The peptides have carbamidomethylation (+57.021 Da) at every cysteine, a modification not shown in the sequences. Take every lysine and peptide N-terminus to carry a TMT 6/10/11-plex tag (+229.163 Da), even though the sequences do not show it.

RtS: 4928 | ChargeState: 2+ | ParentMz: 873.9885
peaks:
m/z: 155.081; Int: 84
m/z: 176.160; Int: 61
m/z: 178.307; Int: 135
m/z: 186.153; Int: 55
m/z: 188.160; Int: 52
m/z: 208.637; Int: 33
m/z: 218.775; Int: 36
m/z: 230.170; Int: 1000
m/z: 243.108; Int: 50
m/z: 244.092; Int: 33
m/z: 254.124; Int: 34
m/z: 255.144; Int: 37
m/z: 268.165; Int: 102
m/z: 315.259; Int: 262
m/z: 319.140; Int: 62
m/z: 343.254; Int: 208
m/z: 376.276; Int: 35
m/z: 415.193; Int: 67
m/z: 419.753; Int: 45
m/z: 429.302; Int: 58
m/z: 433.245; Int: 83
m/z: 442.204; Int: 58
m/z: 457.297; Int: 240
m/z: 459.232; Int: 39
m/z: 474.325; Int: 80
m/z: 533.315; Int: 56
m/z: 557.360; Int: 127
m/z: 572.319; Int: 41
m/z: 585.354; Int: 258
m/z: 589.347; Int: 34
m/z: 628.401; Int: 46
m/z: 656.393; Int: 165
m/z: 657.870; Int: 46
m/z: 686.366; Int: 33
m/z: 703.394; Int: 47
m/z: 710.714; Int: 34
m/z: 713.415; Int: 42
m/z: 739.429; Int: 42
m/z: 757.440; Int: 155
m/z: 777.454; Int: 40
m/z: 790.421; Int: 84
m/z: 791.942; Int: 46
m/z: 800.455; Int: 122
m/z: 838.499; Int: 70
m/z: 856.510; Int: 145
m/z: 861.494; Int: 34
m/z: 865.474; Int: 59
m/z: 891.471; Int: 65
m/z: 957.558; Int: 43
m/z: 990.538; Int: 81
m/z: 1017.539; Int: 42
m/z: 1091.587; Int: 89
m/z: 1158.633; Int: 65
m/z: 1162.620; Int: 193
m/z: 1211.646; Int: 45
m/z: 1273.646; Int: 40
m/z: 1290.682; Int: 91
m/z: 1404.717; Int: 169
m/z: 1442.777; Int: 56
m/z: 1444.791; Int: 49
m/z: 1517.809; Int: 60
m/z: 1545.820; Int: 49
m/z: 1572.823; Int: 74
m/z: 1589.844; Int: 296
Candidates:
  LNQATVTSNRPGLF [confident]
Mods: only the fixed ones | Elemental formula: C74[13C]4H128N21[15N]O23 | Calculated monoisotopic mass: 1745.9627 Da | Measured neutral mass: 1745.962 Da
What each peak is:
230.170 cleaved tag
315.259 a1
585.354 b3
457.297 b2
343.254 b1
1162.620 y11
1404.717 y13
656.393 b4
757.440 b5
856.510 b6
557.360 a3
268.165 internal-PGL
1290.682 y12
1091.587 y10
790.421 y7
155.081 internal-PG
433.245 y4
990.538 y9
838.499 b6-H2O
415.193 internal-NQAT
891.471 y8
1158.633 b9
865.474 precursor-NH3 2+
429.302 a2
243.108 internal-NQ
703.394 y6
657.870 b10 2+
628.401 a4
957.558 b7
739.429 b5-H2O
572.319 y5-NH3
1273.646 y12-NH3
459.232 internal-TSNR
589.347 y5
686.366 y6-NH3

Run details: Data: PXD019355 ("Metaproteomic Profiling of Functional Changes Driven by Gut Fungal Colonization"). Source species: Mus musculus. Jejunal tissue lysed by bead-beating, trypsin digested, TMT 6-plex labelled, C18 nanoLC 120 min gradient, Orbitrap Fusion Lumos with MS2 and MS3 (SPS) acquisition. The protein sample was treated with trypsin for digestion. Mass spectrometer: Orbitrap Fusion Lumos. Fragmentation method: HCD.